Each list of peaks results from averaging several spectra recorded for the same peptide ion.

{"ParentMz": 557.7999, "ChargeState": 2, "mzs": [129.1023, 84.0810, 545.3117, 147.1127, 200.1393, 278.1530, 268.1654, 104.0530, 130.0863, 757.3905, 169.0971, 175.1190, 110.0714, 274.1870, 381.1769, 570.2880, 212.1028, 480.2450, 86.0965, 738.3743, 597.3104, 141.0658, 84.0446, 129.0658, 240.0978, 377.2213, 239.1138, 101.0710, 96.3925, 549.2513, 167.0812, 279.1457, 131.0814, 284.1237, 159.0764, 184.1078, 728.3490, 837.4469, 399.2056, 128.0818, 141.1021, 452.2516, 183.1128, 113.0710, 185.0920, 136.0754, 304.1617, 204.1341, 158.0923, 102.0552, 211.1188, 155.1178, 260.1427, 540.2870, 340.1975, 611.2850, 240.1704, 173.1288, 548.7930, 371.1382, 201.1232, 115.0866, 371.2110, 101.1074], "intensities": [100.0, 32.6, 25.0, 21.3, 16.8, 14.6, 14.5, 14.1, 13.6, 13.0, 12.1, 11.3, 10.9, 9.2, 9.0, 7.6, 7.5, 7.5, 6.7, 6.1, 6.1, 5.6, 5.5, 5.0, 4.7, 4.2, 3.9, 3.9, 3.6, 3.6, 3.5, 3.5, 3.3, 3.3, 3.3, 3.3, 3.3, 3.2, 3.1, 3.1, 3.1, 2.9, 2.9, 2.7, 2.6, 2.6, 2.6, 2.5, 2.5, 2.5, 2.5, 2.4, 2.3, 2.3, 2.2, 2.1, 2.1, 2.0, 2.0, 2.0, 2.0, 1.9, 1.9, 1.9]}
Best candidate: GTAKPDPAVMK
Estimated probability: 0.99
Not ruled out: n/a
Mods: none
Molecular formula: C48H83N13O15S
Theoretical neutral mass: 1113.5852 Da
Intensity explained: 66%
Cleavages seen: 6 of 10
Protein match: Multidrug resistance protein MdtK (mdtK, P37340)
Order taken from the database: G1-T2, A3-K4, P5-D6, P7-A8
Interpreted peaks: 129.1023 y1-H2O, 84.0810 immonium K-NH3, 545.3117 y5, 147.1127 y1, 278.1530 y2, 268.1654 internal PAV, 104.0530 immonium M, 130.0863 y1-NH3, 757.3905 y7, 381.1769 internal PDPA, 570.2880 b6, 212.1028 b3-H2O, 480.2450 internal PDPAV, 738.3743 b8, 141.0658 b2-H2O, 377.2213 y3, 131.0814 a2, 284.1237 internal DPA, 159.0764 b2, 837.4469 b9, 399.2056 internal PAVM, 260.1427 y2-H2O, 340.1975 b4-H2O, 611.2850 internal PDPAVM, 548.7930 parent-H2O^2, 101.1074 immonium K

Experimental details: The sample analysed here came from Escherichia coli. MS/MS fragmentation: HCD.